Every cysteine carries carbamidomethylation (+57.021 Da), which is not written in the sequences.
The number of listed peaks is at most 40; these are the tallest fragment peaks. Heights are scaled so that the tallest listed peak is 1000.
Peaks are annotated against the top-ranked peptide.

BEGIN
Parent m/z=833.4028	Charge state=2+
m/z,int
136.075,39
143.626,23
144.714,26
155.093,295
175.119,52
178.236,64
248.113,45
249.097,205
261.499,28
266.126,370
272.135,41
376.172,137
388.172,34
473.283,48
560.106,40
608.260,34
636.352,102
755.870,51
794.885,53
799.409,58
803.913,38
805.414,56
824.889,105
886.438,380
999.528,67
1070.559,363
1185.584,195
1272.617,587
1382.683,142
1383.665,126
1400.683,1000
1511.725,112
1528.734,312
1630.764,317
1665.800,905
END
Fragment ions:
* 175.119 = y1
* 473.283 = y4
* 636.352 = y5
* 799.409 = y6
* 886.438 = y7
* 999.528 = y8
* 1070.559 = y9
* 1185.584 = y10
* 1272.617 = y11
* 1400.683 = y12
* 1528.734 = y13
* 266.126 = b2
* 272.135 = y2-NH3
* 1382.683 = y12-H2O
* 1383.665 = y12-NH3
* 1511.725 = y13-NH3
* 755.870 = y13-H2O++
* 248.113 = b2-H2O
* 249.097 = b2-NH3
* 376.172 = b3-H2O
* 824.889 = prec-NH3++
* 1665.800 = prec
* 136.075 = immonium Y
Peptide call: HQQSDALSYYAINR
Estimated probability: 0.99
Chemical formula: C72H108N22O24
Monoisotopic mass: 1664.7907 Da
Explained intensity: 84%
Backbone bonds with an ion: 11 of 13
Protein match: Protein sly1 homolog (LOC113497207, A0A7E5VWE7)
Position in protein: 154-167
Organism: Trichoplusia ni
Measured neutral mass: 1664.791 Da

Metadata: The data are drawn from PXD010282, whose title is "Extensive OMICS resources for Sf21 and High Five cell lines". Organisms in this study: Spodoptera frugiperda and Trichoplusia ni. Experimental condition: strain: High Five; material: cells; extract: tryptic peptides, high pH reversed-phase prefractionated; method: MaxQuant Andromeda peak list, HCD FTMS. Digestion protease: trypsin. Fragments with a clear isotope pattern were recalculated as singly charged ions.